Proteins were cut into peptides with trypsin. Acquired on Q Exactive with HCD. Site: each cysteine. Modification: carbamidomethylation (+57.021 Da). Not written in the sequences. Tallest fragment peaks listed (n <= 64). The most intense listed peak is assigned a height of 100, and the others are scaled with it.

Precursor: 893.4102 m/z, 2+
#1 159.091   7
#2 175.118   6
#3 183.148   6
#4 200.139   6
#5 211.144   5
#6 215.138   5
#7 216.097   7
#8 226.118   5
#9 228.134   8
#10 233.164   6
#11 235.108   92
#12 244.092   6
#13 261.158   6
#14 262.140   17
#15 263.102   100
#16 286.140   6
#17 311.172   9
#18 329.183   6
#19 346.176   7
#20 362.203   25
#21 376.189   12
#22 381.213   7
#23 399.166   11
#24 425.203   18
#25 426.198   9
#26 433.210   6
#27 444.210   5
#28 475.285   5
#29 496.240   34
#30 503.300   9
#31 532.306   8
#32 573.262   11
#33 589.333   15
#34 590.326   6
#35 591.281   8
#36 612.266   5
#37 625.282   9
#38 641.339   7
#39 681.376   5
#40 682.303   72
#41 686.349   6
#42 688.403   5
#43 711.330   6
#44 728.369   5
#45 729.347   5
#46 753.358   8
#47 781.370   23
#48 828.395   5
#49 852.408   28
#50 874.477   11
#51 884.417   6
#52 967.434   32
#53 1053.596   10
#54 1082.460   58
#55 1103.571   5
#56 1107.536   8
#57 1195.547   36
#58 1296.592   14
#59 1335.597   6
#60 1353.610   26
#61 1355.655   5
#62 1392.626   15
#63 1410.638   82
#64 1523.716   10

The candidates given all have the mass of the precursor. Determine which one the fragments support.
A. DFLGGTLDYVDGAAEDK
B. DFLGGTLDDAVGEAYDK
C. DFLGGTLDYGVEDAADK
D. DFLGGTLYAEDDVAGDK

Chosen: B (DFLGGTLDDAVGEAYDK).

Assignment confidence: near certain
Peak annotations: {"int TL": 215.138, "int GGT": 216.097, "int LGG": 228.134, "int FL-CO": 233.164, "a2": 235.108, "int FL": 261.158, "y2": 262.140, "b2": 263.102, "int DAV": 286.140, "int LGGT": 329.183, "b3": 376.189, "y3": 425.203, "b4": 433.210, "y4": 496.240, "b6-H2O": 573.262, "b6": 591.281, "y5": 625.282, "y6": 682.303, "b7-H2O": 686.349, "y15-H2O(2+)": 753.358, "y7": 781.370, "y8": 852.408, "y9": 967.434, "y10": 1082.460, "y11": 1195.547, "y12": 1296.592, "y13-H2O": 1335.597, "y13": 1353.610, "y14-H2O": 1392.626, "y14": 1410.638, "y15": 1523.716}